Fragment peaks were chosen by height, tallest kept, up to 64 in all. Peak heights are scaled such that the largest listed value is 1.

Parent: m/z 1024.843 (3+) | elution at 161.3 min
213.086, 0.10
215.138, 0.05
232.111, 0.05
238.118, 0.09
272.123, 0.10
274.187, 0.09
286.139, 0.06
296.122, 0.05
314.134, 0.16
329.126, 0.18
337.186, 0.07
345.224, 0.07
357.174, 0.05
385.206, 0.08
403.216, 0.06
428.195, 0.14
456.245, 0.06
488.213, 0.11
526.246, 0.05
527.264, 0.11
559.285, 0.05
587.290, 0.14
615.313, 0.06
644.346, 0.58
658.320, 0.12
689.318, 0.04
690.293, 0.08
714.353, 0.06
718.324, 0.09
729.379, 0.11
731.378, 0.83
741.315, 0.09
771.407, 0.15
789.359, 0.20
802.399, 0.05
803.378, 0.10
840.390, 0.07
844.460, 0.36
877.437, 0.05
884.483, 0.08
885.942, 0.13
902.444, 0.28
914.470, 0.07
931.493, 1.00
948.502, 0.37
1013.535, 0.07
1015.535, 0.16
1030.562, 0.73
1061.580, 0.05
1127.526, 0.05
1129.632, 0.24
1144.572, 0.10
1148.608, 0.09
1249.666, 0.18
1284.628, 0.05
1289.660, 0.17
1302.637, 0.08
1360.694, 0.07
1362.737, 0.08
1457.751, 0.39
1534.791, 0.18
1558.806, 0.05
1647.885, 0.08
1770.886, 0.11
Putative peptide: MGVEAVMALLEGTPDTPAC(cam)VVSLSGNQAVR (99%)
Molecular formula: C129H218N36O44S3 | Theoretical neutral mass: 3071.5090 Da | Bond coverage: 20 of 29 | Order not fixed by the main ion series: M1-A5, G12-T13, P14-D15, G25-Q27, V29-R30
Peaks accounted for:
* 213.086 = int. PD
* 274.187 = y2
* 286.139 = int. GVE
* 296.122 = int. TPD-H2O
* 314.134 = int. TPD
* 329.126 = int. PAC(cam)
* 345.224 = y3
* 357.174 = int. GVEA
* 428.195 = int. PAC(cam)V
* 488.213 = b5
* 527.264 = int. PAC(cam)VV
* 587.290 = b6
* 644.346 = y6
* 714.353 = y7-NH3
* 718.324 = b7
* 729.379 = y14^2
* 731.378 = y7
* 789.359 = b8
* 844.460 = y8
* 877.437 = y17-NH3^2
* 885.942 = y17^2
* 902.444 = b9
* 914.470 = y9-NH3
* 931.493 = y9
* 1013.535 = y10-NH3
* 1015.535 = b10
* 1030.562 = y10
* 1129.632 = y11
* 1144.572 = b11
* 1284.628 = b13-H2O
* 1289.660 = y12
* 1302.637 = b13
* 1360.694 = y13
* 1457.751 = y14
* 1558.806 = y15
* 1770.886 = y17

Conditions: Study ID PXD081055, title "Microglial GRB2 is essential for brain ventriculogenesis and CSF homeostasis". Organism: Mus musculus. Experimental condition: material: whole brain; genotype: microglia-specific Grb2 knockout (Cx3cr1-Cre Grb2 fl/fl); health: hydrocephalus. Digestion: trypsin. MS/MS on Q Exactive Plus, fragmentation by HCD.